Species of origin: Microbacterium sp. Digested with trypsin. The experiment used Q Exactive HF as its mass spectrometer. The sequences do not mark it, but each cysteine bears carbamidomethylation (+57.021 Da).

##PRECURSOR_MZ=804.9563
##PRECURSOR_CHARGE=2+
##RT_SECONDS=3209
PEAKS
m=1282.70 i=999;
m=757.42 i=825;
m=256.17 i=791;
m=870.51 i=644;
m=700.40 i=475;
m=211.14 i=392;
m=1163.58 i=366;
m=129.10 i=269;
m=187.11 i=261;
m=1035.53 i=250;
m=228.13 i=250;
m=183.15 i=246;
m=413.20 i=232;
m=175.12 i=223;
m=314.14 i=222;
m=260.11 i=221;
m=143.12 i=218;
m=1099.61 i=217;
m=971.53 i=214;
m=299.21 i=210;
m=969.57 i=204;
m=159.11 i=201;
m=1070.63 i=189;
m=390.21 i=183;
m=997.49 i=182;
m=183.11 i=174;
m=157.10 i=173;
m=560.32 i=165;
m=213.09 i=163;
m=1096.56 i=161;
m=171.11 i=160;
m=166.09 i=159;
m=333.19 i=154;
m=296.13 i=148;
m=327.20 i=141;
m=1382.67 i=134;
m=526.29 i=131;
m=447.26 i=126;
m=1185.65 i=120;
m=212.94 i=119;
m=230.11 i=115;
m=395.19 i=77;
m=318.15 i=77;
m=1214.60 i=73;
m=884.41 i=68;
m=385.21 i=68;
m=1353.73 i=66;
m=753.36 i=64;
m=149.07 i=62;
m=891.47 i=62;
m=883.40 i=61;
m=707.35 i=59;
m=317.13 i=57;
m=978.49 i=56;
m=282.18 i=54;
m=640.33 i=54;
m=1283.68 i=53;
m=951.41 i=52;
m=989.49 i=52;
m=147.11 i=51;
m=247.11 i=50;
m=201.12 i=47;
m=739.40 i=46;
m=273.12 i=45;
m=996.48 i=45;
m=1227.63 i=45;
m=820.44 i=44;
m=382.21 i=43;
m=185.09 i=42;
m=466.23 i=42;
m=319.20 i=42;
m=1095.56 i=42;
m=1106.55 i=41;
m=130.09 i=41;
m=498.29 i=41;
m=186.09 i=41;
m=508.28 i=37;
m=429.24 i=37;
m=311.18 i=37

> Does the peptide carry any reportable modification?
No, none to report.

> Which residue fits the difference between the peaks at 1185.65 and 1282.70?
The separation is 97.05, consistent with proline (P) at residue mass 97.05.

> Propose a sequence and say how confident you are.
- VGVAPDTVLGPGVQTAK (confidence 90%)

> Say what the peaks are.
147.11 [y1+], 319.20 [y3+], 447.26 [y4+], 700.40 [y7+], 757.42 [y8+], 870.51 [y9+], 969.57 [y10+], 1070.63 [y11+], 1185.65 [y12+], 1282.70 [y13+], 1353.73 [y14+], 157.10 [b2+], 256.17 [b3+], 327.20 [b4+], 640.33 [b7+], 739.40 [b8+], 130.09 [y1-NH3+], 201.12 [y2-NH3+], 429.24 [y4-H2O+], 129.10 [a2+], 299.21 [a4+], 143.12 [VA-CO internal], 171.11 [VA internal], 185.09 [PD-CO internal], 213.09 [PD internal], 228.13 [VQ internal], 230.11 [QT internal], 296.13 [PDT-H2O internal], 314.14 [PDT internal], 382.21 [PGVQ internal], 413.20 [PDTV internal], 526.29 [PDTVL internal]

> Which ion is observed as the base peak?
m/z 1282.70 is due to y13+, that is, the last 13 residues (PDTVLGPGVQTAK), charge 1+.